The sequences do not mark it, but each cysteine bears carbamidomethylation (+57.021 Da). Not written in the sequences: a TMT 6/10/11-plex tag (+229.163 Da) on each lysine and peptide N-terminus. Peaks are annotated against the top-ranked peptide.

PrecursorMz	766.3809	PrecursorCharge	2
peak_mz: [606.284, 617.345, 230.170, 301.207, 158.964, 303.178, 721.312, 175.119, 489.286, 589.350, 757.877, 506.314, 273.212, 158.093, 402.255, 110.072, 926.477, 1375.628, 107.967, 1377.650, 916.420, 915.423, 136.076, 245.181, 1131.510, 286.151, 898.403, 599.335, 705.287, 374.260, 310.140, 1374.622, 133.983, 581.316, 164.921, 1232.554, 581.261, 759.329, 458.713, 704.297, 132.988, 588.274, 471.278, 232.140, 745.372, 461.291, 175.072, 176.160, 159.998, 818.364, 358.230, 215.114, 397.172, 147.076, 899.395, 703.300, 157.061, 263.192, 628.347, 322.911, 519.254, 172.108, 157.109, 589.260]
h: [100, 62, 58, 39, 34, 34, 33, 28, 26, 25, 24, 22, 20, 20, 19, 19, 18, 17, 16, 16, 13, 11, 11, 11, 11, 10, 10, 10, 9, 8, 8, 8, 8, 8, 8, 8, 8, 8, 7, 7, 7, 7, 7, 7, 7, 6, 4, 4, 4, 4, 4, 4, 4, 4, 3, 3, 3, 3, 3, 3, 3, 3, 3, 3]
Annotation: 147.076 -> int. SS-CO | 157.061 -> int. SS-H2O | 157.109 -> y1-H2O | 158.093 -> y1-NH3 | 175.072 -> int. SS | 175.119 -> y1 | 215.114 -> y2-NH3 | 230.170 -> cleaved tag | 232.140 -> y2 | 273.212 -> a1 | 286.151 -> y3-NH3 | 301.207 -> b1 | 303.178 -> y3 | 310.140 -> int. PPN(+0.98) | 374.260 -> a2 | 397.172 -> int. PPN(+0.98)S | 402.255 -> b2 | 461.291 -> a3 | 471.278 -> b3-H2O | 489.286 -> b3 | 519.254 -> y5 | 588.274 -> y6-H2O | 589.260 -> y6-NH3 | 589.350 -> a4 | 599.335 -> b4-H2O | 606.284 -> y6 | 617.345 -> b4 | 703.300 -> y7-H2O | 721.312 -> y7 | 818.364 -> y8 | 915.423 -> y9 | 916.420 -> y9 13C | 926.477 -> b7
Hits:
* ATSQPPN(+0.98)SSEAGR (confidence 99%)
Chemical formula: C59[13C]4H103N18[15N]O25; Calculated mass: 1530.7477 Da; Precursor error: -0.3 ppm; Bonds covered: 11 of 12; Protein: Ena/VASP-like protein (Evl, P70429); Precursor neutral mass: 1530.747 Da

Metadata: In terms of species, the sample is from Mus musculus. The peptides result from digestion with trypsin. Fragmentation by HCD; spectra measured on Q Exactive Plus.